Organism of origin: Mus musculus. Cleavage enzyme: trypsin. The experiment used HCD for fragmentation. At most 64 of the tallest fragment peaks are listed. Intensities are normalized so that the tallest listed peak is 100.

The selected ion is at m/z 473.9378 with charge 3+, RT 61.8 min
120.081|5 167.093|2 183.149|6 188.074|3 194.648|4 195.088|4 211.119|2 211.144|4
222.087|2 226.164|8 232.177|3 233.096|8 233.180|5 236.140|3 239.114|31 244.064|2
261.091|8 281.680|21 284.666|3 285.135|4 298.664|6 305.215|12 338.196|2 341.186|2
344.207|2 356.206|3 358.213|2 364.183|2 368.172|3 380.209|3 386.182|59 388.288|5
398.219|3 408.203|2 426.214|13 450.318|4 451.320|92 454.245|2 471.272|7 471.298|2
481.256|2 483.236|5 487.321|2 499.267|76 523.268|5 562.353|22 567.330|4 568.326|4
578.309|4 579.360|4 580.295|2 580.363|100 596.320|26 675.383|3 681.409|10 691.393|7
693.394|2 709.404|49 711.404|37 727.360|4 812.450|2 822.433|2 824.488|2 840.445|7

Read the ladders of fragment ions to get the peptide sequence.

Since the precursor at m/z 473.9378 has charge 3+, its neutral mass is 1418.792 Da.

Start at 19.018 (water plus a proton) and follow the y series from the C-terminus:
y1 451.320: +432.302 = K(+304.21)
y2 580.363: +129.043 = E
y3 711.404: +131.041 = M
y4 824.488: +113.084 = L/I
Interval from the last y ion to the full peptide (MH+): 595.31 = unidentified residues

For the b series, read from the N-terminus and start from a proton (1.007):
b2 239.114: +238.107 = a gap that could be H + T
b3 386.182: +147.068 = F
b4 499.267: +113.085 = L/I
b5 596.320: +97.053 = P
b6 709.404: +113.084 = L/I
b7 840.445: +131.041 = M
Final b -> MH+ less water: 561.34 = a gap that could be E + K(+304.21)

Partial sequence: <238.107>FLPLMEK(tmtpro). L stands for leucine or isoleucine, which have the same mass.

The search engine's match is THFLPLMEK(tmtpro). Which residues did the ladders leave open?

238.107: TH, 238.107 by calculation
Its calculated mass is 1418.792 Da, and the precursor gives 1418.792.

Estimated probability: 99%
Peaks accounted for:
451.32	y1
226.16	y1^2
580.36	y2
711.40	y3
356.21	y3^2
824.49	y4
239.11	b2
386.18	b3
499.27	b4
596.32	b5
298.66	b5^2
709.40	b6
840.45	b7
562.35	y2-H2O
281.68	y2-H2O^2
693.39	y3-H2O
368.17	b3-H2O
481.26	b4-H2O
578.31	b5-H2O
691.39	b6-H2O
822.43	b7-H2O
211.12	a2
471.27	a4
568.33	a5
681.41	a6
812.45	a7
183.15	int(LP-CO)
211.14	int(LP)
233.10	int(ME-CO)
261.09	int(ME)
285.14	int(HF)
358.21	int(FLP)
398.22	int(HFL)
471.30	int(FLPL)
120.08	imm(F)
305.22	intact tag